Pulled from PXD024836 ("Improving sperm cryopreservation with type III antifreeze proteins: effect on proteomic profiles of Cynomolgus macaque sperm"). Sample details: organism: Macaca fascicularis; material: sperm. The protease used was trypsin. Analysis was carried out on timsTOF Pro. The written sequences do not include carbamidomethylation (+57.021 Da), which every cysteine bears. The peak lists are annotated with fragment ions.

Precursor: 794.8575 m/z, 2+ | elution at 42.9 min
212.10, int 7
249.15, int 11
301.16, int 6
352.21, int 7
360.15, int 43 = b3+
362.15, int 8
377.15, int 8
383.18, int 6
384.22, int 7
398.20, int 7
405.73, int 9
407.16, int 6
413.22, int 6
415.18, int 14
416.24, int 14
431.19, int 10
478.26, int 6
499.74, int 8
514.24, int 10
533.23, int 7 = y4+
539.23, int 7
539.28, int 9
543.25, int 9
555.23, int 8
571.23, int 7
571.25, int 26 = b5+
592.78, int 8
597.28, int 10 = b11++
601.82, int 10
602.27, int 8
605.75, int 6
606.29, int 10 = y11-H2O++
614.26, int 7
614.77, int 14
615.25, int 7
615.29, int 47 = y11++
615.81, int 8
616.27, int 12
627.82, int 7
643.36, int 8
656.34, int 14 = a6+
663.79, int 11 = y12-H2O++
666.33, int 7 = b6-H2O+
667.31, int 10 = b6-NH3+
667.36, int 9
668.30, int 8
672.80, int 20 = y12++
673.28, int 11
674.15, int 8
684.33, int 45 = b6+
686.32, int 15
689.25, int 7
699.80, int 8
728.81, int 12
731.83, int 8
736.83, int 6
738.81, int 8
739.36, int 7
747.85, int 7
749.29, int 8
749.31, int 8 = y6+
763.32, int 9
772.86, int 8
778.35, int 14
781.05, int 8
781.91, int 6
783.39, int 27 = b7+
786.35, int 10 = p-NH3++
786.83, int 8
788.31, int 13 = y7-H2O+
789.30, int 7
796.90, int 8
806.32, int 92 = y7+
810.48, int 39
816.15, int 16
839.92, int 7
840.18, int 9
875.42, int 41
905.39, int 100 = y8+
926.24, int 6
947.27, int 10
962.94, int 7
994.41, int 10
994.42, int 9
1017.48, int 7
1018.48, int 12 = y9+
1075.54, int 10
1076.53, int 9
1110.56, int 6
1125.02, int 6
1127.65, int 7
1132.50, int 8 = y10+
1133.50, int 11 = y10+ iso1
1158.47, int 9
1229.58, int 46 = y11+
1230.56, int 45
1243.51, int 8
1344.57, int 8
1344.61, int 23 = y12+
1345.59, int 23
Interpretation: IMDPNIVGSEHYDV
Estimated confidence: 99%
Alternative assignments: none
Precursor error: -14.8 ppm
Intensity explained: 44%
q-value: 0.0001
Stretches of unproven order: I1-M2, S9-E10, Y12-V14